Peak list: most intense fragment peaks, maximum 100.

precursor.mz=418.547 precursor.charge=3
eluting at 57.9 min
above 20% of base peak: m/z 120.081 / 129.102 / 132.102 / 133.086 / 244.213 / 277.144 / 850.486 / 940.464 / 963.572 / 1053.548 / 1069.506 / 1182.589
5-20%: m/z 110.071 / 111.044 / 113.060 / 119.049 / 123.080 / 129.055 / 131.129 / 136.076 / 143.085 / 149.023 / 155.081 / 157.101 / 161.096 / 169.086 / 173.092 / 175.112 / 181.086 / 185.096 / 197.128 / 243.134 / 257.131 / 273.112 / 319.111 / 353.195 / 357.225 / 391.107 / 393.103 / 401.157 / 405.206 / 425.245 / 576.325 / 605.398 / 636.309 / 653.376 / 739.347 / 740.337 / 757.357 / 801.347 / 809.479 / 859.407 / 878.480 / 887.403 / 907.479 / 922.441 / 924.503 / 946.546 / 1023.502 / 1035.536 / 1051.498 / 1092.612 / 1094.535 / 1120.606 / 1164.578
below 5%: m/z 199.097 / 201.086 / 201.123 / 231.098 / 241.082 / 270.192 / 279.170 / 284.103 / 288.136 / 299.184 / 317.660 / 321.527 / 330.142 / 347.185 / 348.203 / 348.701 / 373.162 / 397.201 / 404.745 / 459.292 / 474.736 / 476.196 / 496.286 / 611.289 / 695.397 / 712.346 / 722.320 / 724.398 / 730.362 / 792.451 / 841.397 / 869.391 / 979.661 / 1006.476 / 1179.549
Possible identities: {"AEEDRARFFL": "near certain, 99%"}
Mods: none; Molecular formula: C56H84N16O17; Backbone bonds with an ion: 7 of 9; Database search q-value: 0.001; Protein: NSFL1 cofactor p47 (NSFL1C, Q9UNZ2); Position in protein: 18-27; Protein's organism: Homo sapiens; Residues the ladder does not order: A6-F8
Assigned peaks: 120.081 is imm. F | 132.102 is y1 | 173.092 is a2 | 201.086 is b2 | 279.170 is y2 | 653.376 is y5 | 792.451 is y6-17 | 809.479 is y6 | 907.479 is y7-17 | 924.503 is y7 | 1035.536 is y8-18 | 1053.548 is y8 | 1164.578 is y9-18 | 1182.589 is y9

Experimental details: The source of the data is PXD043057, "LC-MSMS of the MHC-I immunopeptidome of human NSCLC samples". Sample: Homo sapiens. Sample conditions: material: lung tumor tissue; clinical group: non-small cell lung carcinoma; extract: MHC class I immunoprecipitation (W6/32), eluted peptides. The peptides were analyzed without enzymatic digestion. Instrument of acquisition: orbitrap.